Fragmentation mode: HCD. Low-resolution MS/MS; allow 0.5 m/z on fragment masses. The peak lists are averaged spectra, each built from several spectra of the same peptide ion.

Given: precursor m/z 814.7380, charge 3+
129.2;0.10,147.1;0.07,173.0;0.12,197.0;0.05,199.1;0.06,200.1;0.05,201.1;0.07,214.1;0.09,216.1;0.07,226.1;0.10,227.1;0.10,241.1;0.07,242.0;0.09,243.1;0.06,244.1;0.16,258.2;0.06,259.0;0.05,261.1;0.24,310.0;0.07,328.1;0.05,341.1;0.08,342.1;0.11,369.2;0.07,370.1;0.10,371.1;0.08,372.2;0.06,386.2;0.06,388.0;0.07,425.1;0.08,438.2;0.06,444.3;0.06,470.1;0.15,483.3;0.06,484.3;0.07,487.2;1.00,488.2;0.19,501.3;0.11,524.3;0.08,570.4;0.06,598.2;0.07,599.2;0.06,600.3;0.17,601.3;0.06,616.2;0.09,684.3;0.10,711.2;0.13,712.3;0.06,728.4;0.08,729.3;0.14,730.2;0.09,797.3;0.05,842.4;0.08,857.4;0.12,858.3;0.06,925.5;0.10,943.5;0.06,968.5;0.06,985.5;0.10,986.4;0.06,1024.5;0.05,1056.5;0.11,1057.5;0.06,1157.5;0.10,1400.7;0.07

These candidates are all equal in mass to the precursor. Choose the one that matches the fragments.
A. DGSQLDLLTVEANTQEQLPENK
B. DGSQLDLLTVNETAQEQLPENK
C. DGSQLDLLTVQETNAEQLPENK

Answer: B (DGSQLDLLTVNETAQEQLPENK). Ion matches (b and y): 16 for A, 18 for B and 15 for C.

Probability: 0.99
Ions assigned: 487.2 is y4, 261.1 is y2, 488.2 is y4 iso1, 600.3 is y5, 244.1 is y2-NH3 or y4++, 470.1 is y4-NH3, 729.3 is b7, 711.2 is b7-H2O or y6-NH3, 857.4 is y7, 173.0 is b2, 1056.5 is y9, 501.3 is b5, 985.5 is y8, 370.1 is b4-H2O, 1157.5 is y10, 925.5 is b9-H2O, 616.2 is b6, 242.0 is b3-H2O, 728.4 is y6, 842.4 is b8, 147.1 is y1, 388.0 is b4, 598.2 is b6-H2O, 1400.7 is y12, 968.5 is y8-NH3, 1057.5 is y9 iso1, 601.3 is y5 iso1, 858.3 is y7 iso1, 943.5 is b9, 986.4 is y8 iso1, 483.3 is b5-H2O, 1024.5 is b10-H2O